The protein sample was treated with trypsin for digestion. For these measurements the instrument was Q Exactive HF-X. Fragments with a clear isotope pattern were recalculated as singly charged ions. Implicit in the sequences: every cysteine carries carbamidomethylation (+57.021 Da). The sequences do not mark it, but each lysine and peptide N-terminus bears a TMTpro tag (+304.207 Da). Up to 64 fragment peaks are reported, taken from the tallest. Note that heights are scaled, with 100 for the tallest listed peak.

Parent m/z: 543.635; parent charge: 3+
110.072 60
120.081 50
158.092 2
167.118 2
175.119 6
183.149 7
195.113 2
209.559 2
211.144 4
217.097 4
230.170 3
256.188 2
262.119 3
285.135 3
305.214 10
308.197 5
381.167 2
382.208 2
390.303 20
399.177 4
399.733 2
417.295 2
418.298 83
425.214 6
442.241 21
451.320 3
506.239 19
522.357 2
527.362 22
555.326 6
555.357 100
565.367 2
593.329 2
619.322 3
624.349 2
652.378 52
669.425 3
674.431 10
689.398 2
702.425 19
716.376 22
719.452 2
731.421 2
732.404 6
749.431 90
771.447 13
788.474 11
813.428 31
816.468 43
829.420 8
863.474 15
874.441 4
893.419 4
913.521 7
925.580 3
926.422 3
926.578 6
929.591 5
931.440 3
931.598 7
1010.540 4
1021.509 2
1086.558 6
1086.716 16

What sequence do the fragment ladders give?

The neutral mass of the precursor (m/z 543.635, 3+) is 1627.883 Da.

The y ions, taken from the C-terminus, build up from water plus a proton (19.018):
y1 175.119: +156.101 = R
y(n) 506.239: +331.120 = an unread stretch
y(n) 619.322: +113.083 = L/I
y(n) 716.376: +97.054 = P
y(n) 813.428: +97.052 = P
Whole peptide (MH+) minus the last y ion: 815.46 = an unread stretch

b ions in order from the N-terminus, measured from a proton (1.007):
b1 418.298: +417.291 = L/I with the terminal +304.21
b2 555.357: +137.059 = H
b3 702.425: +147.068 = F
b4 816.468: +114.043 = N
b5 913.521: +97.053 = P

That gives LHFNPPL<331.120>R; these steps do not settle the rest. L = Leu or Ile.

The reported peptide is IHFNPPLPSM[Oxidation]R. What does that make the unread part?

PSM[Oxidation] accounts for the 331.120 gap (calc. 331.120).
Its calculated mass is 1627.883 Da, and the precursor gives 1627.883.

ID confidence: 99%
Fragment annotation: 555.357 = b2, 749.431 = y7-CH4SO, 418.298 = b1, 110.072 = imm H, 652.378 = y6-CH4SO, 120.081 = imm F, 816.468 = b4, 813.428 = y7, 716.376 = y6, 527.362 = a2, 442.241 = y4-CH4SO, 390.303 = a1, 702.425 = b3, 506.239 = y4, 863.474 = y8-CH4SO, 788.474 = a4, 674.431 = a3, 305.214 = tag ion, 913.521 = b5, 183.149 = int. PL-CO, 175.119 = y1, 555.326 = y5-CH4SO, 308.197 = int. PPL, 399.177 = int. HFN, 211.144 = int. PL, 1010.540 = y9-CH4SO, 262.119 = int. FN, 619.322 = y5, 285.135 = int. HF, 399.733 = b4-H2O++, 195.113 = int. PP, 167.118 = int. PP-CO, 158.092 = y1-NH3